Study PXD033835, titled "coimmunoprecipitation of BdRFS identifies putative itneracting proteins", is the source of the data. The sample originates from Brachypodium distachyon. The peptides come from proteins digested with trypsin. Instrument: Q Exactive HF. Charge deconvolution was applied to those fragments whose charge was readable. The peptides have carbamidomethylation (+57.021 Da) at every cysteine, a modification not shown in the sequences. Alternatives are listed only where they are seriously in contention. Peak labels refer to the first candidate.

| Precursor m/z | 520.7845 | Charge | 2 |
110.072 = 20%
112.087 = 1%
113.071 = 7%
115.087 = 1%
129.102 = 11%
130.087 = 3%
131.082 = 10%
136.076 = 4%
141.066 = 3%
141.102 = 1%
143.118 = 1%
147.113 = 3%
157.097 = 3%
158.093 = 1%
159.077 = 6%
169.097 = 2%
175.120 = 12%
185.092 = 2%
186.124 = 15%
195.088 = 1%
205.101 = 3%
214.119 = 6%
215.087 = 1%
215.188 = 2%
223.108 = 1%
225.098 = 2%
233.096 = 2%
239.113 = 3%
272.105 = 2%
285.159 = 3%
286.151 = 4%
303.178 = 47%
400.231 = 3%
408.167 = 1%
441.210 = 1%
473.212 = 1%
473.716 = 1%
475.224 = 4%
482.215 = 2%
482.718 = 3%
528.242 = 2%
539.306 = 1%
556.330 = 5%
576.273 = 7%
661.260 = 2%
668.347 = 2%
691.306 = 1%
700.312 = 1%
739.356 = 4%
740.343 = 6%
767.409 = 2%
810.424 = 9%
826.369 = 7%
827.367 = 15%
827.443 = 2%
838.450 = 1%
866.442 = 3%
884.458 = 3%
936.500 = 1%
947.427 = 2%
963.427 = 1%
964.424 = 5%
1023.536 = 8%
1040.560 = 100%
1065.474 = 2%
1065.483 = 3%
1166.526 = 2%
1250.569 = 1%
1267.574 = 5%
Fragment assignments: 112.087 = immonium R-NH3 | 158.093 = y(1)-NH3 | 175.120 = y(1) | 186.124 = a(2) | 214.119 = b(2) | 285.159 = b(3) | 286.151 = y(2)-NH3 | 303.178 = y(2) | 400.231 = y(3) | 539.306 = y(4)-NH3 | 556.330 = y(4) | 668.347 = y(5)-NH3 | 810.424 = y(7)-NH3 | 827.443 = y(7) | 838.450 = a(8) | 866.442 = b(8) | 1040.560 = prec
Leading candidate: NVAAERPQR [99%]
Modified residues: none
Monoisotopic mass: 1039.5523 Da
Precursor error: +2.1 ppm
Intensity explained: 53%
Backbone bonds with an ion: 6 of 8
Protein match: RRM domain-containing protein (LOC100821951, I1I9E3)
Residues: 276-284
Cleavage: one end was not made by the enzyme
Stretches of unproven order: N1-V2, A4-E5